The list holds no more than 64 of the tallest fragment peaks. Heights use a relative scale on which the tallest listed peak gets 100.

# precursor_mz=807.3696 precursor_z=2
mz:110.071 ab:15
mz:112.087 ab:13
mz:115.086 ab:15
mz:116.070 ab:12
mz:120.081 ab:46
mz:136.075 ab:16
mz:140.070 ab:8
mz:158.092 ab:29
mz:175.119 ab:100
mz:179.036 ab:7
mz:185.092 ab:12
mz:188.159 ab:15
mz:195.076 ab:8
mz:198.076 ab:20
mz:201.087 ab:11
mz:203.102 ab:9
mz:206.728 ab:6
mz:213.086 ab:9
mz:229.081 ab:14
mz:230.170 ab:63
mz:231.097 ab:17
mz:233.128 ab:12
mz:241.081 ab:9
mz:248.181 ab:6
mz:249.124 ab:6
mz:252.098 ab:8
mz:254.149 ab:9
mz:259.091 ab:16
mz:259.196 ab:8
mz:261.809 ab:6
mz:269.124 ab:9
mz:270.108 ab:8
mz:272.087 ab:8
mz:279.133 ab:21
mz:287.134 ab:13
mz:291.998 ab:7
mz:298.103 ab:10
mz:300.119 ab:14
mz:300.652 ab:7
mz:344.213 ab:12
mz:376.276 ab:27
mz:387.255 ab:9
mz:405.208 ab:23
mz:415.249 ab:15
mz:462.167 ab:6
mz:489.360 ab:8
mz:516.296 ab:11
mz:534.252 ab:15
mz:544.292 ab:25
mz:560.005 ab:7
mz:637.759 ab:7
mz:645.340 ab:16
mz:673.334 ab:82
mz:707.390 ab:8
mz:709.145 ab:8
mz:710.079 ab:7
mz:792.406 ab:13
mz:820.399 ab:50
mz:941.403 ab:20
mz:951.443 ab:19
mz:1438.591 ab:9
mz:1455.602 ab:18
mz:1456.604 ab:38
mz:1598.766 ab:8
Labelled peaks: 175.119 y1, 405.208 y3, 534.252 y4, 941.403 y7, 344.213 b2, 415.249 b3, 544.292 b4, 673.334 b5, 820.399 b6, 951.443 b7, 158.092 y1-17, 287.134 y2-17, 259.196 a1, 387.255 a3, 516.296 a4, 645.340 a5, 792.406 a6, 201.087 int(AE), 203.102 int(ET-28), 213.086 int(ET-18), 231.097 int(ET), 241.081 int(EQ[Deamidated]-18), 259.091 int(EQ[Deamidated]), 112.087 R-17 immonium, 120.081 F immonium, 230.170 tag ion
Sequence: [TMT6plex]-GGAEQ[Deamidated]FMEETER
Assignment confidence: 99%
Mods: a TMT 6/10/11-plex tag on the N-terminus and deamidation on Q5 | Formula: C64[13C]4H105N16[15N]O26S | Share of listed intensity explained: 60% | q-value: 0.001 | Stretches of unproven order: G1-G2, T10-E11

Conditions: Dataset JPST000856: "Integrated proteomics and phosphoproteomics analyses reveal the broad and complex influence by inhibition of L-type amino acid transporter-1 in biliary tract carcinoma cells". The biological material was derived from Homo sapiens. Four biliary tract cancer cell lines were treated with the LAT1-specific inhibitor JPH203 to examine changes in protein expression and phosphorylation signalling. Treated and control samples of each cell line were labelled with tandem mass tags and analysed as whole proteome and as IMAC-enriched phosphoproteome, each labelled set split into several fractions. Sample conditions: strain: KKU-213; material: biliary tract cancer cells; extract: whole proteome. The protease here was trypsin. These spectra were measured on Q Exactive.